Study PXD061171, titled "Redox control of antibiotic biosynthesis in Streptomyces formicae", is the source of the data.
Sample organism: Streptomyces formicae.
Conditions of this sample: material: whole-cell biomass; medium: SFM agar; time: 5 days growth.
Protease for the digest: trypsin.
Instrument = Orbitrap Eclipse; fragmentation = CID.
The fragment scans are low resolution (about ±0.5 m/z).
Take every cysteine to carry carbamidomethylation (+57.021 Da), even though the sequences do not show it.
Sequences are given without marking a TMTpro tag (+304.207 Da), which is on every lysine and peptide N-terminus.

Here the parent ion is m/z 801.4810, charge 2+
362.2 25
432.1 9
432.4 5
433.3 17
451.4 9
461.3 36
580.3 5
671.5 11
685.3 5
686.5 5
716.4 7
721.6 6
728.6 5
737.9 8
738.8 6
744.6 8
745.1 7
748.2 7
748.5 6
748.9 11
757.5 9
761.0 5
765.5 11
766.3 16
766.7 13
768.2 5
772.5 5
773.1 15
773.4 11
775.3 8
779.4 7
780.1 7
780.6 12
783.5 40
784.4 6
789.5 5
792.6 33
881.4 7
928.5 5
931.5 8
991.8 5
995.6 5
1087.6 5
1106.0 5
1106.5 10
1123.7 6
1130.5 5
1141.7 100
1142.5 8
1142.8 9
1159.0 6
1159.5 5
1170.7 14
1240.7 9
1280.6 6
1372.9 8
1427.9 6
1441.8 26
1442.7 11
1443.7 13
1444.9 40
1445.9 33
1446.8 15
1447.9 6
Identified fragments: {"y4": 432.1, "y7 +VIE": 773.4, "y9 +GT": 931.5, "y11 +PI": 1141.7, "y12 +V": 1240.7, "b1 +G": 362.2, "b2 +V": 461.3, "b4 +PI": 671.5, "b5 +G": 728.6, "b7 +TV": 928.5, "b9 +IE": 1170.7, "b12 +GLS": 1427.9, "y11-H2O": 1123.7, "a2": 433.3, "prec-H2O(2+)": 792.6}
Best candidate: GVPIGTVIEGLSR (0.99)
Modified residues: only the fixed ones
Chemical formula: C65[13C]7H125N17[15N]2O21
Theoretical neutral mass: 1600.9473 Da
Share of listed intensity explained: 38%
Taxon: Streptomyces formicae
Precursor neutral mass: 1600.947 Da